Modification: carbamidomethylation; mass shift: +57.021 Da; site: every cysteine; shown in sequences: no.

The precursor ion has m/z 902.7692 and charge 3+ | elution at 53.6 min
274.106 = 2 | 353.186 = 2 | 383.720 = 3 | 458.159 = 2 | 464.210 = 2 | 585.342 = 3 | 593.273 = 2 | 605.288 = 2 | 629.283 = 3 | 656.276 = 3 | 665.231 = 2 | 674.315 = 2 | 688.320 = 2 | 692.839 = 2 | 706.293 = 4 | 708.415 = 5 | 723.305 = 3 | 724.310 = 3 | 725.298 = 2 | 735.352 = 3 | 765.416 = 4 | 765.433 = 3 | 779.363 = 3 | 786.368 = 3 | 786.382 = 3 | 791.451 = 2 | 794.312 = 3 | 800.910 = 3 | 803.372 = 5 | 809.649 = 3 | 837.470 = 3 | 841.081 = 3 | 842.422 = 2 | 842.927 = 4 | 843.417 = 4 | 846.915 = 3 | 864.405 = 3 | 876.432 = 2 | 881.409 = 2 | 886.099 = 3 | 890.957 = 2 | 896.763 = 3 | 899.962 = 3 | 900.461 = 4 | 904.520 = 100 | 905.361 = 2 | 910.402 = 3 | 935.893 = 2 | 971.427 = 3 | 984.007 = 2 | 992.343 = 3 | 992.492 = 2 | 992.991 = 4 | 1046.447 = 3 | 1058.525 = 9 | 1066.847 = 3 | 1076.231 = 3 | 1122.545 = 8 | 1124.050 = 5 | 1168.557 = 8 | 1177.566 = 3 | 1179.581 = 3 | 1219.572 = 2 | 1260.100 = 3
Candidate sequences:
- STFQQMWISKPEYDEAGPSIVHR 0.80
Peak labels: 464.210 is b(4)+; 706.293 is b(6)-NH3+; 708.415 is y(6)+; 723.305 is b(6)+; 735.352 is y(13)++; 765.433 is y(7)+; 842.927 is y(15)++; 890.957 is y(16)-NH3++; 896.763 is precursor-H2O+++; 971.427 is b(16)++; 992.492 is y(17)++; 992.991 is y(17)++ isotope; 1177.566 is y(20)-NH3++; 1219.572 is b(10)-H2O+

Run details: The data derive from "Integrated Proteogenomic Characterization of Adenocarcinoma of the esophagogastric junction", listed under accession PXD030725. Origin (species): Homo sapiens. Digestion: trypsin. Measured on autoflex.